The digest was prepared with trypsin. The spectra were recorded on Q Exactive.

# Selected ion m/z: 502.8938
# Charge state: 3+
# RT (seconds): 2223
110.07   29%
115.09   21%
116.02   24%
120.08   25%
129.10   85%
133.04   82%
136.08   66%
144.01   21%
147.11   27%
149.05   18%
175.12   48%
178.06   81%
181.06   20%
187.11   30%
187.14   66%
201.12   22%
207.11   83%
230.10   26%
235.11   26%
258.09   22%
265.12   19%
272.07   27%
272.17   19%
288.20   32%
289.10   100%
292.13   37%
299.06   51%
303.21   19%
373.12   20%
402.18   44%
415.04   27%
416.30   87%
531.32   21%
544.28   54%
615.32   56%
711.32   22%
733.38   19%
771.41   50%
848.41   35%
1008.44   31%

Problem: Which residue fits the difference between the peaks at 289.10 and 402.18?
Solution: The residue matching the gap of 113.08 is leucine or isoleucine (L/I), residue mass 113.08.

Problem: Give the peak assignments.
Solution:
b2	289.10
y3	416.30
y1-H2O	129.10
a1	133.04
b3	402.18
y7	848.41
y8	1008.44
y1	147.11
b2-NH3	272.07
y4	531.32
int PC[Carbamidomethyl]D	373.12
y6	733.38
y2	303.21

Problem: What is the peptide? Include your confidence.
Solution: {"C[Carbamidomethyl]QLPC[Carbamidomethyl]DSDDIRK": "99%"}
Likely also present: SFGVAPGQSR [z=2] - y1 175.12, b2 235.11, b3 292.13, y5 544.28, y6 615.32, y8 771.41